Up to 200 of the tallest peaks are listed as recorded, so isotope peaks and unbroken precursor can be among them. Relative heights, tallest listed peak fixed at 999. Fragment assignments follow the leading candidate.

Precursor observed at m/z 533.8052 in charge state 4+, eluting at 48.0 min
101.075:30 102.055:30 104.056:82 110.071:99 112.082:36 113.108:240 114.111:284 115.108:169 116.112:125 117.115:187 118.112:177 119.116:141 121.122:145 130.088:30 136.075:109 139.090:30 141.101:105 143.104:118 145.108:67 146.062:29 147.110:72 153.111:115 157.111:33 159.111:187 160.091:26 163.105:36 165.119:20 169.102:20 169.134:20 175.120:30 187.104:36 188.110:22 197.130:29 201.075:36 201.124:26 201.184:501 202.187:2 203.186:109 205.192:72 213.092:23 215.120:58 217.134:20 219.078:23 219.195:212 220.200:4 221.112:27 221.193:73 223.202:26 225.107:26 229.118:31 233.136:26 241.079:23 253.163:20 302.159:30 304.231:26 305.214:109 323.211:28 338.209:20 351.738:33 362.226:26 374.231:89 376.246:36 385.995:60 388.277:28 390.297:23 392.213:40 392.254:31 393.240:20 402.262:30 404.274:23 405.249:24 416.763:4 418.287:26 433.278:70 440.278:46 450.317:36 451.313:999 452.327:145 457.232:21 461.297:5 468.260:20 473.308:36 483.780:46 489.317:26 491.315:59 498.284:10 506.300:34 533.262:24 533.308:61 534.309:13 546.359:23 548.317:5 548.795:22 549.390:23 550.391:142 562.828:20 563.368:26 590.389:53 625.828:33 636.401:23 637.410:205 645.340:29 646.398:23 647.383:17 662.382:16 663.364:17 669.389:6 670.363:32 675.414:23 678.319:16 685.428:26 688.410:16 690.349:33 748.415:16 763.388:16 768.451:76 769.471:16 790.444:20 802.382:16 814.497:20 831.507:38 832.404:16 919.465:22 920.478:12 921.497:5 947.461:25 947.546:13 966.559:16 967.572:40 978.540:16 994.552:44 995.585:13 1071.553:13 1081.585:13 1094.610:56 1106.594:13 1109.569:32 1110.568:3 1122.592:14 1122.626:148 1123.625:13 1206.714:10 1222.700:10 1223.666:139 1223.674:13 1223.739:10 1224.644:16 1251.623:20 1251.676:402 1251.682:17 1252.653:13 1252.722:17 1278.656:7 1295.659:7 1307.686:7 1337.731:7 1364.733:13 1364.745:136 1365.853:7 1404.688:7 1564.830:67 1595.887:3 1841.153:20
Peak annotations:
ion	m/z
immonium E	102.055
immonium M	104.056
reporter	113.108
reporter	114.111
reporter	115.108
reporter	116.112
reporter	117.115
reporter	118.112
reporter	119.116
reporter	121.122
immonium Y	136.075
whole tag	305.214
b3++	351.738
b1	433.278
y1	451.313
b2	546.359
y2	550.391
y3	637.410
b3-NH3	685.428
b9++	748.415
y4	768.451
b4	831.507
b5	994.552
b6	1122.626
b6 13C	1123.625
a7	1223.674
b7	1251.676
b8	1364.745
b10-H2O	1564.830
Top hit: (+304.21)-QLREYQELMSVK(+304.21) (firm)
Formula: C80[13C]14H158N24[15N]2O27S
Monoisotopic mass: 2131.1921 Da
Bonds covered: 11 of 11
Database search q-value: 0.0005

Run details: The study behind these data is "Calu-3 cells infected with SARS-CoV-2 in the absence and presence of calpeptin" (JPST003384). The sample was sourced from Homo sapiens. Recorded for this sample: strain: Calu-3; material: cells. The protease used was trypsin. The mass spectrometer used for acquisition was TripleTOF 5600.